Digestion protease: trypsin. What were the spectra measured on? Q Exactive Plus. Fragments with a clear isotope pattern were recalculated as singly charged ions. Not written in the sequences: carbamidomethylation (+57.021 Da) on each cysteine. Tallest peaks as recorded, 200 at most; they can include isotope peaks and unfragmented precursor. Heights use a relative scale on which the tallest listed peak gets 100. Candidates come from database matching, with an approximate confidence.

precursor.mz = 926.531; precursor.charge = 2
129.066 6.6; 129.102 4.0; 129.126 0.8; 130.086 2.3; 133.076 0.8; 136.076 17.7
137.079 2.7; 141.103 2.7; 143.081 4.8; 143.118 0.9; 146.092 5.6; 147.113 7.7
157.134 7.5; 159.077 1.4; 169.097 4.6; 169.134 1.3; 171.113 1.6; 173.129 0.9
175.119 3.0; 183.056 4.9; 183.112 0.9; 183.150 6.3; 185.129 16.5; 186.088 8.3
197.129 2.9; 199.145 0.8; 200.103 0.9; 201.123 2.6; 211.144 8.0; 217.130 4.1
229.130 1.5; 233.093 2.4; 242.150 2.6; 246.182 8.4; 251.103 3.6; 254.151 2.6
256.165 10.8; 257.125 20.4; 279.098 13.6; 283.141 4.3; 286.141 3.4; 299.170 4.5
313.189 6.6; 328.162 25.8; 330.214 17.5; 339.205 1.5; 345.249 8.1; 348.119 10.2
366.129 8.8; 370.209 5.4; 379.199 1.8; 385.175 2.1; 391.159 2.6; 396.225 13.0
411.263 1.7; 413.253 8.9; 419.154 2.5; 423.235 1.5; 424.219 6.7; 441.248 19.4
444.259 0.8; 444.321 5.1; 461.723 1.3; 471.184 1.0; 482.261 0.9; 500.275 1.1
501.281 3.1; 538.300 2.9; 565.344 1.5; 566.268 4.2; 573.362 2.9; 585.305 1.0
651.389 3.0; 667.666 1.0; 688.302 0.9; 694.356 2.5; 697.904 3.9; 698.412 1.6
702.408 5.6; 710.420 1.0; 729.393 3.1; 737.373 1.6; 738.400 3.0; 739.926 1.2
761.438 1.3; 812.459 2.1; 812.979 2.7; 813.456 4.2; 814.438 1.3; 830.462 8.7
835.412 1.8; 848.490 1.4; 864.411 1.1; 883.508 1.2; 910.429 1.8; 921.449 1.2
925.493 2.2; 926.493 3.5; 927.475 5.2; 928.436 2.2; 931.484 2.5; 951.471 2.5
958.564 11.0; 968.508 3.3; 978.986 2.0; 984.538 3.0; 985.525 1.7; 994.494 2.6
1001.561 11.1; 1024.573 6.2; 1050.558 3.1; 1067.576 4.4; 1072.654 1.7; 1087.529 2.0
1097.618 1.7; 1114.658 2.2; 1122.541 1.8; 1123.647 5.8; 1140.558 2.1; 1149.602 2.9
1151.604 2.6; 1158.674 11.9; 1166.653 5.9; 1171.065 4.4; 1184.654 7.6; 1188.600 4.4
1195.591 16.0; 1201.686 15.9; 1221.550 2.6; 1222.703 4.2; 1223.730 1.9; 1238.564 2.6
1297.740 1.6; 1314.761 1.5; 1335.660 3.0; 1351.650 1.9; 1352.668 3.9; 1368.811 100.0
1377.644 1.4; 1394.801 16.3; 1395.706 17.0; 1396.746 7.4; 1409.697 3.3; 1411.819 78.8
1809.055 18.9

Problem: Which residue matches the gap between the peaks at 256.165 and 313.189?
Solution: Delta = 57.024; match: glycine (G) (residue mass 57.021).

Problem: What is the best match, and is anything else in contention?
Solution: IAAGQPLSIK(carb)QEEVVVK
Confidence in the match: fairly high

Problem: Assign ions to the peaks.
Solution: 129.102: y1-H2O | 130.086: y1-NH3 | 147.113: y1 | 157.134: a2 | 185.129: b2 | 200.103: int. AAG | 246.182: y2 | 256.165: b3 | 257.125: int. AGQ | 283.141: int. GQP | 313.189: b4 | 328.162: int. AAGQ | 339.205: int. QPL | 345.249: y3 | 396.225: int. GQPL | 411.263: int. PLSI | 413.253: a5 | 423.235: b5-H2O | 424.219: b5-NH3 | 441.248: b5 | 444.321: y4 | 501.281: y8++ | 538.300: b6 | 573.362: y5 | 651.389: b7 | 697.904: y12-NH3++ | 698.412: y12-NH3++ 13C | 702.408: y6 | 710.420: int. PLSIK(carb)Q | 761.438: y13-H2O++ | 812.459: y7-H2O | 830.462: y7 | 984.538: y8-NH3 | 985.525: y8-NH3 13C | 1001.561: y8 | 1097.618: y9-NH3 | 1114.658: y9 | 1184.654: y10-NH3 | 1201.686: y10 | 1297.740: y11-NH3 | 1314.761: y11 | 1394.801: y12-NH3 | 1411.819: y12

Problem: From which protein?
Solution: Biotin carboxylase (accC, A0A144GKI1), residues 315 to 331 (shared; other genes: 1).

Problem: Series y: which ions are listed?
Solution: y1, y2, y3, y4, y5, y6, y7, y8, y9, y10, y11 and y12.